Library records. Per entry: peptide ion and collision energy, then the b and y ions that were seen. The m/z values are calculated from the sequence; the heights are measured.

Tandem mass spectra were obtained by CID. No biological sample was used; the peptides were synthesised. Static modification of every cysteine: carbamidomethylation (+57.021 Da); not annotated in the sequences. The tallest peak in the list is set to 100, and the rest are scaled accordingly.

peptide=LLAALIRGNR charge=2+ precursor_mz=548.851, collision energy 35
175.1190 39 y1
227.1754 81 b2
289.1619 6 y2
298.2125 52 b3
346.1833 74 y3
364.7299 10 y6++
369.2496 48 b4
400.2485 23 y7++
435.7670 84 y8++
461.7953 10 b9++
482.3337 42 b5
492.3091 61 y9++
502.2845 19 y4
595.4178 10 b6
615.3685 23 y5
728.4526 13 y6
751.5189 61 b7
799.4897 16 y7
808.5403 10 b8
870.5268 35 y8
922.5833 100 b9

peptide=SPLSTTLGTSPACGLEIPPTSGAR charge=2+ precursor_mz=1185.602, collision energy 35
588.3100 3 y6
629.3165 4 y12++
664.8350 2 y13++
685.3628 100 y7
700.3876 2 b7
757.4091 1 b8
798.4468 11 y8
858.4567 2 b9
892.4540 2 y18++
927.4894 10 y9
942.9778 1 y19++
945.4888 4 b10
993.5016 2 y20++
1037.0177 2 y21++
1040.5735 2 y10
1042.5415 3 b11
1093.5597 2 y22++
1097.5950 3 y11
1113.5786 6 b12
1257.6256 5 y12
1273.6093 2 b13
1328.6627 1 y13
1425.7155 33 y14
1443.7148 3 b15
1512.7476 18 y15
1572.7574 7 b16
1613.7952 6 y16
1670.8167 21 y17
1685.8414 59 b17
1782.8943 2 b18
1783.9008 4 y18
1884.9484 2 y19

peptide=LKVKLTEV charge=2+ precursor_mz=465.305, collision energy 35
242.1863 26 b2
247.1288 3 y2
341.2547 11 b3
342.2444 5 b6++
344.7156 3 y6++
348.1765 4 y3
406.7657 42 b7++
408.7631 25 y7++
469.3497 1 b4
582.4337 6 b5
589.3555 17 y5
683.4814 10 b6
688.4240 100 y6
812.5240 15 b7
816.5189 3 y7

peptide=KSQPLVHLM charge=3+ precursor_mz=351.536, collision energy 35
150.0583 1 y1
216.1343 1 b2
221.1264 5 b4++
250.1385 2 y4++
277.6685 46 b5++
327.2027 6 b6++
344.1928 5 b3
355.2069 3 y6++
400.2013 4 y3
441.2456 42 b4
452.2742 8 b8++
499.2697 100 y4
554.3297 2 b5
612.3538 3 y5

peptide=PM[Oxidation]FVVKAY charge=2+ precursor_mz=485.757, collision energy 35
182.0812 36 y1
245.0954 54 b2
253.1183 38 y2
359.7014 2 b6++
363.7129 23 y6++
381.2133 48 y3
392.1638 24 b3
395.2200 100 b7++
437.2306 10 y7++
491.2323 29 b4
579.3501 21 y5
590.3007 58 b5
718.3956 37 b6
726.4185 90 y6
789.4327 25 b7
873.4539 13 y7

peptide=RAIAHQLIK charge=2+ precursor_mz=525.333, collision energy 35
260.1969 9 y2
275.1664 3 b5++
339.1957 87 b6++
341.2296 2 b3
355.2214 2 y6++
373.2809 10 y3
395.7378 100 b7++
412.2667 5 b4
447.2820 2 y8++
452.2798 39 b8++
501.3395 5 y4
549.3256 18 b5
638.3984 2 y5
677.3842 12 b6
709.4355 2 y6
790.4683 22 b7
893.5567 2 y8
903.5523 17 b8